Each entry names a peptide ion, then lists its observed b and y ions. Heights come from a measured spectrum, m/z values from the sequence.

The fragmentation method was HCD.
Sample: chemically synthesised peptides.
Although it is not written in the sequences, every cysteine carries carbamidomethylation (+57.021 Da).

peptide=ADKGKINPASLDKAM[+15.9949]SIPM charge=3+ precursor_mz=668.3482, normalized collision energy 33
(150.0583, 2) "y1"
(187.0713, 2) "b2"
(247.1111, 100) "y2"
(315.1663, 2) "b3"
(364.2085, 1) "b7²⁺"
(372.1878, 1) "b4"
(412.7349, 1) "b8²⁺"
(448.2534, 5) "b9²⁺"
(491.7694, 2) "b10²⁺"
(500.2827, 4) "b5"
(548.3115, 1) "b11²⁺"
(605.8250, 2) "b12²⁺"
(613.3668, 5) "b6"
(669.8724, 1) "b13²⁺"
(705.3910, 4) "b14²⁺"
(727.4097, 10) "b7"
(778.9087, 3) "b15²⁺"
(822.4247, 5) "b16²⁺"
(824.4625, 3) "b8"
(878.9667, 10) "b17²⁺"
(895.4996, 3) "b9"
(982.5316, 2) "b10"
(1095.6157, 3) "b11"
(1108.5377, 1) "y10"
(1210.6426, 3) "b12"

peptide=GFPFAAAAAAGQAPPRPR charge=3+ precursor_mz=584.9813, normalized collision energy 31
(175.1190, 4) "y1"
(205.0972, 3) "b2"
(272.1717, 5) "y2"
(302.1499, 2) "b3"
(311.6928, 3) "y5²⁺"
(439.7514, 4) "y8²⁺"
(449.2183, 1) "b4"
(475.2700, 6) "y9²⁺"
(510.7885, 14) "y10²⁺"
(520.2554, 1) "b5"
(546.3071, 22) "y11²⁺"
(581.8256, 38) "y12²⁺"
(617.3442, 55) "y13²⁺"
(622.3784, 6) "y5"
(652.8627, 100) "y14²⁺"
(693.4155, 2) "y6"
(726.3969, 56) "y15²⁺"
(774.9233, 56) "y16²⁺"
(878.4955, 2) "y8"
(949.5327, 1) "y9"

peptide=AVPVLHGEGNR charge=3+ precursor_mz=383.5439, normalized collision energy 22
(171.1128, 13) "b2"
(175.1190, 1) "y1"
(335.1568, 8) "y6²⁺"
(346.1833, 2) "y3"
(391.6988, 15) "y7²⁺"
(441.2330, 10) "y8²⁺"
(475.2259, 1) "y4"
(489.7594, 100) "y9²⁺"
(532.2474, 11) "y5"
(539.2936, 1) "y10²⁺"
(669.3063, 8) "y6"
(782.3904, 6) "y7"
(881.4588, 1) "y8"